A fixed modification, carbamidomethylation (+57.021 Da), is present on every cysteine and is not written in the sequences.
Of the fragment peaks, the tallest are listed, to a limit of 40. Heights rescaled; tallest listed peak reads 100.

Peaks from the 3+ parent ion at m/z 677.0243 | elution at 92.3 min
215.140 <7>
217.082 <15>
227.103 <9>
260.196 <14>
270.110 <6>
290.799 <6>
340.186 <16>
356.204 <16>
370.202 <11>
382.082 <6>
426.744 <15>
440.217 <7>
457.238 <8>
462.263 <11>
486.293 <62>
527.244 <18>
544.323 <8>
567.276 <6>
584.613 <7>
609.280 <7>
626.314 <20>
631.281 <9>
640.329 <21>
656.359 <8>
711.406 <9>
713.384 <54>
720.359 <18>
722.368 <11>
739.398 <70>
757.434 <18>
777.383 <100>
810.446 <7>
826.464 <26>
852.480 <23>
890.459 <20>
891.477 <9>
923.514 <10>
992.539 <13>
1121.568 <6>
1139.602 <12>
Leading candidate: LPDNK[+72.0211]VIASELGSM[+15.9949]PELK
Posterior probability: 0.65
Not ruled out: -
Observed mass: 2028.051 Da
Fragment ions:
y2 260.196
y4 486.293
y6 720.359
y7 777.383
y8 890.459
b4 440.217
b5 640.329
b6 739.398
b6++ 370.202
b7 852.480
b7++ 426.744
b8 923.514
b8++ 462.263
b10 1139.602
y6-CH4SO 656.359
y7-CH4SO 713.384
y8-CH4SO 826.464
b6-NH3 722.368
b9-H2O 992.539
a6 711.406
internal-SE 217.082
internal-PE 227.103
internal-PEL 340.186
internal-PDNK[+72.0211] 527.244
internal-PDNK[+72.0211]V 626.314

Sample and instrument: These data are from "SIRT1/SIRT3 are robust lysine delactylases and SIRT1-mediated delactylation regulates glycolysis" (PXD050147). This sample is of Homo sapiens origin. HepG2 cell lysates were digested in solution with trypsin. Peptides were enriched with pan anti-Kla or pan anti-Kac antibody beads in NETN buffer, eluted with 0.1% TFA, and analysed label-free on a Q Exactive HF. Experimental condition: strain: HepG2; material: cells; health: hepatoblastoma; genotype: SIRT1 knockout; extract: lysine lactylation peptide enrichment (pan anti-Kla). Digest: trypsin. Mass spectrometer: Q Exactive HF. Fragmentation method: HCD.